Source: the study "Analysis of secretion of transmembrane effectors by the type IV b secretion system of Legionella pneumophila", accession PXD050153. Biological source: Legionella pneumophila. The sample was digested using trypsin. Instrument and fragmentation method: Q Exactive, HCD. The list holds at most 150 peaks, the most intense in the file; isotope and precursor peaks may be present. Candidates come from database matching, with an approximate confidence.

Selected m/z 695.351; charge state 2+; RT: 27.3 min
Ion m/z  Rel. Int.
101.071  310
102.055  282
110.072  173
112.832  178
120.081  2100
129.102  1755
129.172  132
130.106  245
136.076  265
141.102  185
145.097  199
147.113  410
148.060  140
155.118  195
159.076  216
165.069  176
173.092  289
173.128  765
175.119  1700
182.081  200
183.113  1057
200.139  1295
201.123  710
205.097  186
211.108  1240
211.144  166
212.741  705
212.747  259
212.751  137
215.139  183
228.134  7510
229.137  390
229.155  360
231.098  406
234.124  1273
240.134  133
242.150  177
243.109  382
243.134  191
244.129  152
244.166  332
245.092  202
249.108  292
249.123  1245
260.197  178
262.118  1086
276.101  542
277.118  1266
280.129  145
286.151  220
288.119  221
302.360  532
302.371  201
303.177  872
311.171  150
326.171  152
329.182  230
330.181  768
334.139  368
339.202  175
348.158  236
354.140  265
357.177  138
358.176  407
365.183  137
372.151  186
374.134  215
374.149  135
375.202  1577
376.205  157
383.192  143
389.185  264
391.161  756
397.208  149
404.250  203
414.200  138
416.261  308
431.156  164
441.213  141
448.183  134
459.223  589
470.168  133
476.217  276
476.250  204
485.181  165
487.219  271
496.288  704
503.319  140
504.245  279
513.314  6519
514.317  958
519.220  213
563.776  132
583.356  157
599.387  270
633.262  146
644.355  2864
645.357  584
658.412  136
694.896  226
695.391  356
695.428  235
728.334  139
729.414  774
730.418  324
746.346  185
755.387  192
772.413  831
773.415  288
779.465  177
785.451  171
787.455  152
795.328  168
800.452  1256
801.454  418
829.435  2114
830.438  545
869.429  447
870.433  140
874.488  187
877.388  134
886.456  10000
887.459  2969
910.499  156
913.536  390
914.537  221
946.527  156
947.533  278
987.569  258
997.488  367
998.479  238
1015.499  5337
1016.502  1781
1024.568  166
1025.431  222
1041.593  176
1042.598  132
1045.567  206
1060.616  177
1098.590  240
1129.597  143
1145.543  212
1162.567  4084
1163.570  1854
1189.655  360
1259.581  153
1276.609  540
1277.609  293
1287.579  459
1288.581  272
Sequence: INFEGGQMPIQR, probability 0.99
Modified residues: none
Bonds covered: 11 of 11
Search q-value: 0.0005
Protein's organism: Legionella pneumophila
Measured neutral mass: 1388.687 Da
Ion assignments: imm Q 101.07 | imm E 102.06 | imm F 120.08 | y1 175.12 | a2 200.14 | b2-NH3 211.11 | internal PI 211.14 | b2 228.13 | b2 isotope 229.14 | internal NF-CO 234.12 | internal IQ 242.15 | internal GGQ 243.11 | internal FE-CO 249.12 | internal NF 262.12 | internal FE 277.12 | y2-NH3 286.15 | y2 303.18 | internal FEG 334.14 | internal PIQ 339.20 | b3-NH3 358.18 | internal EGGQ 372.15 | internal GGQM 374.15 | b3 375.20 | b3 isotope 376.21 | internal NFE 391.16 | y3 416.26 | internal NFEG 448.18 | a4 476.25 | b4-NH3 487.22 | y4-NH3 496.29 | b4 504.25 | y4 513.31 | y4 isotope 514.32 | y5 644.36 | y5 isotope 645.36 | b7-H2O 728.33 | b7 746.35 | y6-NH3 755.39 | y6 772.41 | y6 isotope 773.42 | y7 829.44 | y7 isotope 830.44 | y8-NH3 869.43 | y8-NH3 isotope 870.43 | b8 877.39 | y8 886.46 | y8 isotope 887.46 | y9-H2O 997.49 | y9 1015.50 | y9 isotope 1016.50 | y10-NH3 1145.54 | y10 1162.57 | y10 isotope 1163.57 | y11-NH3 1259.58 | y11 1276.61 | y11 isotope 1277.61